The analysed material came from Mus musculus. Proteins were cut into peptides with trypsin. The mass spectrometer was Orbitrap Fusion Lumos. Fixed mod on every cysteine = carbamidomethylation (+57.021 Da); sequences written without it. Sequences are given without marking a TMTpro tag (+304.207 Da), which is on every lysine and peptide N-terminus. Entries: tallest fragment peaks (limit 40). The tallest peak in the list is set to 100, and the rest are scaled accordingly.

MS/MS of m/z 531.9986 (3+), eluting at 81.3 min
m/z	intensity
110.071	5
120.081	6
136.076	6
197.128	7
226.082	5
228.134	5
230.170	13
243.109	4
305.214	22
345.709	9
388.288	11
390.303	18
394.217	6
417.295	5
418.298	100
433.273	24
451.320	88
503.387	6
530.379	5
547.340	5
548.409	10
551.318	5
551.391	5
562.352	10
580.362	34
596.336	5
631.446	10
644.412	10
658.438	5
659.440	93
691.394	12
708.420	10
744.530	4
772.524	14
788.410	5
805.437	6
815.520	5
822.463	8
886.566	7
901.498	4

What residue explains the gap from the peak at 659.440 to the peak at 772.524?
Between the peaks lies a gap of 113.084, matching leucine or isoleucine (L/I), for which the residue mass is 113.084.

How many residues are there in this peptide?
8 residues.

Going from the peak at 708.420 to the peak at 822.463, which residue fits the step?
gap=114.043; residue=asparagine (N); residue mass=114.043

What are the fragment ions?
internal-LN 228.134
internal-NQ 243.109
cleaved tag 305.214
y3-H2O²⁺ 345.709
a1 390.303
b1 418.298
y1 451.320
a2 503.387
y2-H2O 562.352
y2 580.362
a3 631.446
b3 659.440
y3-NH3 691.394
y3 708.420
a4 744.530
b4 772.524
y4-NH3 805.437
y4 822.463
b5 886.566

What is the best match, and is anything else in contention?
LIQLNQEK (confident)

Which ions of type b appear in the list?
b1, b3, b4 and b5.